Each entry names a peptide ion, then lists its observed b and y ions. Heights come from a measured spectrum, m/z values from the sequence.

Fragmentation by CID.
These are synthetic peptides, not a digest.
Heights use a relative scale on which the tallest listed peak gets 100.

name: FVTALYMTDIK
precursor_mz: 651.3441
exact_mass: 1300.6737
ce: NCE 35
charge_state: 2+
mz_array: [247.14, 260.20, 304.16, 348.19, 375.22, 385.69, 419.23, 442.23, 476.27, 477.75, 528.28, 532.31, 577.81, 607.31, 695.38, 770.38, 826.42, 883.46, 927.46, 954.50, 1042.49, 1055.54, 1154.61, 1155.58]
intensity_array: [20, 10, 2, 10, 17, 2, 7, 2, 21, 6, 18, 31, 6, 30, 14, 82, 10, 39, 15, 22, 8, 100, 5, 13]
label: ["b2", "y2", "y5++", "b3", "y3", "y6++", "b4", "y7++", "y4", "y8++", "y9++", "b5", "y10++", "y5", "b6", "y6", "b7", "y7", "b8", "y8", "b9", "y9", "y10", "b10"]

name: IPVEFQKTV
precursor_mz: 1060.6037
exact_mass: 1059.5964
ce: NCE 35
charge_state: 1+
mz_array: [347.23, 439.26, 475.29, 586.32, 622.36, 714.38, 751.40, 842.48, 850.47, 943.52, 947.52]
intensity_array: [2, 5, 2, 15, 8, 56, 11, 100, 3, 37, 9]
label: ["y3", "b4", "y4", "b5", "y5", "b6", "y6", "b7", "y7", "b8", "y8"]

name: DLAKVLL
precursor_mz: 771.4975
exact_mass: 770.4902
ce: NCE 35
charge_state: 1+
mz_array: [229.12, 300.16, 428.25, 472.35, 527.32, 543.39, 640.40, 656.47]
intensity_array: [2, 9, 29, 15, 86, 7, 100, 6]
label: ["b2", "b3", "b4", "y4", "b5", "y5", "b6", "y6"]

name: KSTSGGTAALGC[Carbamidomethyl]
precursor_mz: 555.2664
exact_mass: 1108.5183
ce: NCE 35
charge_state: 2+
mz_array: [179.05, 216.13, 236.07, 317.18, 349.15, 404.21, 420.19, 461.24, 466.25, 491.23, 518.26, 592.28, 619.30, 649.30, 690.34, 706.32, 761.38, 793.35, 874.46, 894.40, 931.48]
intensity_array: [17, 2, 47, 1, 25, 4, 12, 3, 4, 9, 6, 4, 7, 5, 17, 6, 42, 4, 100, 4, 39]
label: ["y1", "b2", "y2", "b3", "y3", "b4", "y4", "b5", "b11++", "y5", "b6", "y6", "b7", "y7", "b8", "y8", "b9", "y9", "b10", "y10", "b11"]

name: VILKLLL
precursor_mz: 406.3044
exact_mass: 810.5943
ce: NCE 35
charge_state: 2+
mz_array: [132.10, 213.16, 326.24, 340.76, 486.36, 599.45, 680.51, 712.53]
intensity_array: [3, 32, 3, 2, 5, 100, 10, 3]
label: ["y1", "b2", "b3", "b6++", "y4", "y5", "b6", "y6"]

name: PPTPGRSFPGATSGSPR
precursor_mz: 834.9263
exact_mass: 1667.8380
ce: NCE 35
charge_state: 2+
mz_array: [272.17, 296.16, 359.20, 366.69, 393.21, 415.21, 416.23, 450.23, 488.75, 497.76, 503.26, 532.26, 533.28, 583.80, 604.30, 606.34, 610.31, 627.32, 638.82, 655.83, 675.34, 687.35, 693.37, 699.34, 732.36, 737.87, 747.87, 786.40, 829.42, 840.44, 937.49, 976.48, 994.51, 1063.52, 1065.55, 1166.60, 1219.62, 1253.63, 1276.64, 1310.65, 1373.69, 1397.68, 1494.73]
intensity_array: [11, 14, 11, 5, 2, 5, 9, 2, 7, 9, 23, 2, 9, 11, 18, 50, 11, 11, 5, 9, 23, 95, 14, 23, 14, 45, 61, 82, 39, 11, 5, 61, 14, 100, 20, 5, 2, 5, 2, 9, 2, 23, 25]
label: ["y2", "b3", "y3", "y8++", "b4", "y9++", "y4", "b5", "y10++", "b10++", "y5", "y11++", "b11++", "b12++", "y6", "b6", "y12++", "b13++", "y13++", "b14++", "y7", "y14++", "b7", "b15++", "y8", "y15++", "b16++", "y16++", "y9", "b8", "b9", "y10", "b10", "y11", "b11", "b12", "y12", "b13", "y13", "b14", "y14", "b15", "b16"]